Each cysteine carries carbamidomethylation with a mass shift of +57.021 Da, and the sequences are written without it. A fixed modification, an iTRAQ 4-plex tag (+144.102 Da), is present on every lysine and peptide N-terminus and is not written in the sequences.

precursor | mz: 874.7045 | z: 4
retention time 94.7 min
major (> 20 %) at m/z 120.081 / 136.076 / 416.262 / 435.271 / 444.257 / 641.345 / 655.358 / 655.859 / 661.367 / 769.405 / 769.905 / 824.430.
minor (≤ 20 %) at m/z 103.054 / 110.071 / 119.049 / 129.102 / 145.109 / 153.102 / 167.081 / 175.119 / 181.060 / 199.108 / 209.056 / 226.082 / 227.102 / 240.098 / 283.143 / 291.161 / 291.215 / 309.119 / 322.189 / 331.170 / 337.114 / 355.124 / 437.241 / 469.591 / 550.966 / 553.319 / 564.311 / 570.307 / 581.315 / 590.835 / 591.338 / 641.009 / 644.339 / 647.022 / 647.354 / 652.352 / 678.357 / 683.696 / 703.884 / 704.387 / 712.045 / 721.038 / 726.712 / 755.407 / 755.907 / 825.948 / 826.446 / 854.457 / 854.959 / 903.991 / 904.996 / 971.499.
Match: EGIHAQQKEPMIGVNQELAYFYPELFR
Assignment confidence: confident
Formula: C155[13C]6H243N39[15N]2O44S
Monoisotopic mass: 3494.7900 Da
Explained intensity: 75%
Measured neutral mass: 3494.789 Da
Residues the ladder does not order: E1-G2, Q6-K8, L18-Y20
Marked peaks:
m/z 661.37: y(5)
m/z 136.08: immonium Y
m/z 120.08: immonium F
m/z 655.86: b(9)^2 M+1
m/z 655.36: b(9)^2
m/z 444.26: b(3)
m/z 435.27: y(3)
m/z 416.26: a(3)
m/z 769.91: b(11)^2 M+1
m/z 824.43: y(6)
m/z 769.41: b(11)^2
m/z 854.96: b(13)^2 M+1
m/z 726.71: b(17)^3
m/z 683.70: b(16)^3
m/z 581.32: b(4)
m/z 469.59: b(10)^3
m/z 110.07: immonium H
m/z 227.10: int. EP
m/z 652.35: b(5)
m/z 704.39: b(10)^2 M+1
m/z 591.34: b(8)^2 M+1
m/z 564.31: y(4)
m/z 703.88: b(10)^2
m/z 644.34: y(5)-NH3
m/z 971.50: y(7)
m/z 590.84: b(8)^2
m/z 854.46: b(13)^2
m/z 175.12: y(1)
m/z 199.11: int. EP-CO
m/z 145.11: tag ion
m/z 641.01: b(15)^3
m/z 553.32: a(4)
m/z 437.24: b(9)^3
m/z 825.95: b(12)^2
m/z 331.17: b(2)
m/z 291.16: b(4)^2
m/z 322.19: y(2)
m/z 903.99: b(14)^2
m/z 550.97: b(12)^3

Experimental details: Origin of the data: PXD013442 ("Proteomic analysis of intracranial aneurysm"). Organism(s): Homo sapiens. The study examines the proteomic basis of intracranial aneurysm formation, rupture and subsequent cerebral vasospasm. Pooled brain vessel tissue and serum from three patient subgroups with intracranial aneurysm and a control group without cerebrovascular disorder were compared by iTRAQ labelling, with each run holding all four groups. Recorded for this sample: material: brain vessel tissue; groups in itraq mix: control and three intracranial aneurysm subgroups (pooled). Enzyme used for proteolysis: trypsin. Setup: LTQ Orbitrap, HCD.